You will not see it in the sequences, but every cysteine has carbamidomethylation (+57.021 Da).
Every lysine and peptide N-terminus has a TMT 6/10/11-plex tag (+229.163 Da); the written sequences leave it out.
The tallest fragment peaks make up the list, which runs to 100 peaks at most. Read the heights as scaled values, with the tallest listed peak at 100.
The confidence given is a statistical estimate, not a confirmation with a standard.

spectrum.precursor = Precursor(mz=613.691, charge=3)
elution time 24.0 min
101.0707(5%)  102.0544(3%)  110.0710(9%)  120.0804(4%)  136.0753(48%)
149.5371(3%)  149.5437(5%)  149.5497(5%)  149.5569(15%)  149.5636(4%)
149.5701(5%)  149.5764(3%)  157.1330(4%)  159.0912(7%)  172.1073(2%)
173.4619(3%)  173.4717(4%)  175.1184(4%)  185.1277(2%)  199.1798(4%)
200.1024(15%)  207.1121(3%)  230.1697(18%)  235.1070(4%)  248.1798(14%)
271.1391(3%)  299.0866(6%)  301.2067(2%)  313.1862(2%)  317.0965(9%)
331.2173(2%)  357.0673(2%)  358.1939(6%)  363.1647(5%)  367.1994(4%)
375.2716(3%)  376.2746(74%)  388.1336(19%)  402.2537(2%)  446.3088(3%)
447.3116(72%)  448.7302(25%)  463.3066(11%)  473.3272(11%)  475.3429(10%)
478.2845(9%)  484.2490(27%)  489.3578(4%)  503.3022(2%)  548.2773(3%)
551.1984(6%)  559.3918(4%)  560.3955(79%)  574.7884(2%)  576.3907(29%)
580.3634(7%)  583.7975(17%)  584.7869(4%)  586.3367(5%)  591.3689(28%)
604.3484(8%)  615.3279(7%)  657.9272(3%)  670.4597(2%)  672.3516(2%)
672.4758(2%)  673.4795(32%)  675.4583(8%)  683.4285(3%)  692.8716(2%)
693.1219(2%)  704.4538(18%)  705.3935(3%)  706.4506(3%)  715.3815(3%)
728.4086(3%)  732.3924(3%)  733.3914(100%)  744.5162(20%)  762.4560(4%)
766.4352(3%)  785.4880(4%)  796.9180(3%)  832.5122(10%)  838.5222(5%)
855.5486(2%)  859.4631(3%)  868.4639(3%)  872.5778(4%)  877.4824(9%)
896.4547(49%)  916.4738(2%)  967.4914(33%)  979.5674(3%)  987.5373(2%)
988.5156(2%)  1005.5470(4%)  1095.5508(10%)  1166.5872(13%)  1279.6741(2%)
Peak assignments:
m/z 376.2746: y1 +K
m/z 447.3116: y2 +A
m/z 560.3955: y3 +I
m/z 673.4795: y4 +I
m/z 744.5162: y5 +A
m/z 872.5778: y6 +Q
m/z 301.2067: b1 +A
m/z 402.2537: b2 +T
m/z 503.3022: b3 +T
m/z 604.3484: b4 +T
m/z 733.3914: b5 +E
m/z 896.4547: b6 +Y
m/z 967.4914: b7 +A
m/z 1095.5508: b8 +Q
m/z 1166.5872: b9 +A
m/z 1279.6741: b10 +I
m/z 855.5486: y6-NH3
m/z 586.3367: b4-H2O
m/z 715.3815: b5-H2O
m/z 705.3935: a5
m/z 868.4639: a6
m/z 157.1330: internal AI-CO
m/z 172.1073: internal AQ-CO
m/z 185.1277: internal AI
m/z 200.1024: internal AQ
m/z 207.1121: internal YA-CO
m/z 235.1070: internal YA
m/z 271.1391: internal AQA
m/z 313.1862: internal QAI
m/z 363.1647: internal YAQ
m/z 101.0707: imm Q
m/z 102.0544: imm E
m/z 136.0753: imm Y
m/z 230.1697: intact tag
Best match: ATTTEYAQAIIAK
Assignment confidence: confident, 99%
Lower-ranked matches: nothing close
Modifications: only the fixed ones
Molecular formula: C77[13C]8H141N17[15N]2O25
Calculated mass: 1838.0555 Da
Bonds covered: 12 of 12
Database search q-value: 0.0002
From protein: Isocitrate dehydrogenase [NAD] subunit 2, mitochondrial (CTHT_0033640, G0S5U4)
Protein positions: 369-381
Protein's organism: Chaetomium thermophilum
Measured neutral mass: 1838.051 Da

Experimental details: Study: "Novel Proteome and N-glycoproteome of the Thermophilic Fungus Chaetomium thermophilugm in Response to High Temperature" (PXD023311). Organism: Thermochaetoides thermophila. Sample conditions: strain: CGMCC 3.17990; material: mycelium; medium: CCM medium; time: 3 days growth; temperature: 30, 50 and 55 °C mixed in one TMT set; fraction: 3. Protease for the digest: trypsin. Spectra from Q Exactive Plus, fragmentation method HCD.